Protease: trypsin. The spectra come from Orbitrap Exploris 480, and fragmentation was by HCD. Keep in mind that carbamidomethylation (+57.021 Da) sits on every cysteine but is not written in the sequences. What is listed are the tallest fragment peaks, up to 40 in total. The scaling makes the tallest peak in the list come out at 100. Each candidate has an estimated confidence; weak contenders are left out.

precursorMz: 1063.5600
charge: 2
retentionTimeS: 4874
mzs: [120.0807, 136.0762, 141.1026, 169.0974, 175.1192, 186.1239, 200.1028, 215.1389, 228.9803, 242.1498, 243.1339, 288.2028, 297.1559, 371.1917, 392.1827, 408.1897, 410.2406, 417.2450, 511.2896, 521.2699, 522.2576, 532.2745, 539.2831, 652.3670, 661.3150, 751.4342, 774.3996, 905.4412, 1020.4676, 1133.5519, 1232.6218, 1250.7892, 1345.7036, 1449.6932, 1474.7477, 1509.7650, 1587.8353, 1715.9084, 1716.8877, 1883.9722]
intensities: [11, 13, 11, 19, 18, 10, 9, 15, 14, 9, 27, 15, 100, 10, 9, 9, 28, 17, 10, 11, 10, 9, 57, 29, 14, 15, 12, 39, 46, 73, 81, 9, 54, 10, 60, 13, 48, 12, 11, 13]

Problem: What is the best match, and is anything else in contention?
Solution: {"IEPAQLEIVLDMLEDELR": "near certain"}

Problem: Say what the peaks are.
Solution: 175.1192 [y1], 288.2028 [y2], 417.2450 [y3], 532.2745 [y4], 661.3150 [y5], 774.3996 [y6], 905.4412 [y7], 1020.4676 [y8], 1133.5519 [y9], 1232.6218 [y10], 1345.7036 [y11], 1474.7477 [y12], 1587.8353 [y13], 1883.9722 [y16], 243.1339 [b2], 539.2831 [b5], 652.3670 [b6], 521.2699 [b5-H2O], 522.2576 [b5-NH3], 215.1389 [a2], 511.2896 [a5], 141.1026 [internal PA-CO], 169.0974 [internal PA], 200.1028 [internal AQ], 242.1498 [internal QL], 297.1559 [internal PAQ], 371.1917 [internal QLE], 410.2406 [internal PAQL]

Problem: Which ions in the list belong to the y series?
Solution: y1, y2, y3, y4, y5, y6, y7, y8, y9, y10, y11, y12, y13 and y16.

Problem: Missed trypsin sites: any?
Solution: It has none.

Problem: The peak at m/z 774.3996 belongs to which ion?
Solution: The annotation at m/z 774.3996 is y6, which stands for the last 6 residues (LEDELR), charge 1+.

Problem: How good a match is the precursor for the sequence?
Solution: Calculated m/z 1063.5561 implies an error of +3.7 ppm.